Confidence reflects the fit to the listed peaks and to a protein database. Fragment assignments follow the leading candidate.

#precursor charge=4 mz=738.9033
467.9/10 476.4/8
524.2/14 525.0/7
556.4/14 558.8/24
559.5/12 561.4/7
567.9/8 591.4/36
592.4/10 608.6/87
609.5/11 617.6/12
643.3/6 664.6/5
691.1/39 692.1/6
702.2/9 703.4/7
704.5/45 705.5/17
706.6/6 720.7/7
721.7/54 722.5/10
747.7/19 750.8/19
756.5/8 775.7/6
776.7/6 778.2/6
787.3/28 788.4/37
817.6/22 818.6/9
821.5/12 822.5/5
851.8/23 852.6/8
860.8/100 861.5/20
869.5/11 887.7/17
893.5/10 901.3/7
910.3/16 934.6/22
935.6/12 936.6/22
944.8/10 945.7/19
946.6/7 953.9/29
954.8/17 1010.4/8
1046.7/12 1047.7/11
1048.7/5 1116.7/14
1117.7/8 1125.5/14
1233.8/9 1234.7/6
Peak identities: 476.4 is y4+, 591.4 is y5+ +D, 704.5 is y6+ +L, 817.6 is y7+ +I, 945.7 is y8+ +Q, 1046.7 is y9+ +T, 787.3 is y14++, 860.8 is y15++ +F, 910.3 is y16++ +V, 1010.4 is y18++ +IS, 556.4 is b6+, 821.5 is b9+ +PPA, 934.6 is b10+ +I, 1233.8 is b13+ +ISV, 691.1 is b14++ +F, 747.7 is b15++ +L, 1125.5 is b22++, 778.2 is y14-H2O++, 953.9 is y17++ or b19++, 592.4 is y5+ iso1, 705.5 is y6+ iso1, 818.6 is y7+ iso1, 822.5 is b9+ iso1, 935.6 is b10+ iso1, 946.6 is y8+ iso1
Candidate peptides: {"LGANEAPPAIISVFLGDQLTQILDTVEK": "high"}
Mods: none; Calculated mass: 2951.5856 Da; Bond coverage: 13 of 27; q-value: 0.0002; Order not shown by the fragments: L1-A6, P7-A9, I11-S12, G16-L19, T25-K28

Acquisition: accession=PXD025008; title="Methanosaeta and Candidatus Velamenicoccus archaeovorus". The protein sample was treated with trypsin for digestion. MS/MS on LTQ Orbitrap Velos, fragmentation by CID. Fragment m/z values are accurate only to about 0.5.